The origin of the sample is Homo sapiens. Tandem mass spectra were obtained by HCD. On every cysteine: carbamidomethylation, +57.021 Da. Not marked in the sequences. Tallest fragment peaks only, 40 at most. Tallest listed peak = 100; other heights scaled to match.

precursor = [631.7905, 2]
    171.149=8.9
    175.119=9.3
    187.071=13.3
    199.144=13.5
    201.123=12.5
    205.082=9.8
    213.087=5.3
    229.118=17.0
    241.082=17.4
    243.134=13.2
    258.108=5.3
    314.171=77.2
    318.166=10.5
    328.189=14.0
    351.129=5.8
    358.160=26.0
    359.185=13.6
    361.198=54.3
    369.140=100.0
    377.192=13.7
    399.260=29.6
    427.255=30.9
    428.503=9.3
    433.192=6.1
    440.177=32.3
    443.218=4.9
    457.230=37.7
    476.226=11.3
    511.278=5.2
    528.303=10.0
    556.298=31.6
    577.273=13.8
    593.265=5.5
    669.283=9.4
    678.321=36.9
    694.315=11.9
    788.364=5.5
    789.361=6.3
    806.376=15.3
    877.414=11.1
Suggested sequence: QEQAQTTDWR
Posterior probability: 99%
Next best: none
Formula: C52H79N17O20
Calculated monoisotopic mass: 1261.5687 Da
Explained intensity: 42%
Bond coverage: 8 of 9
Protein match: Group XIIA secretory phospholipase A2 (PLA2G12A, Q9BZM1)
Protein positions: 23-32
Protein's organism: Homo sapiens
What each peak is: [(175.119, "y1"), (361.198, "y2"), (476.226, "y3"), (577.273, "y4"), (678.321, "y5"), (806.376, "y6"), (877.414, "y7"), (258.108, "b2"), (788.364, "y6-18"), (241.082, "b2-17"), (369.140, "b3-17"), (440.177, "b4-17"), (669.283, "b6-17")]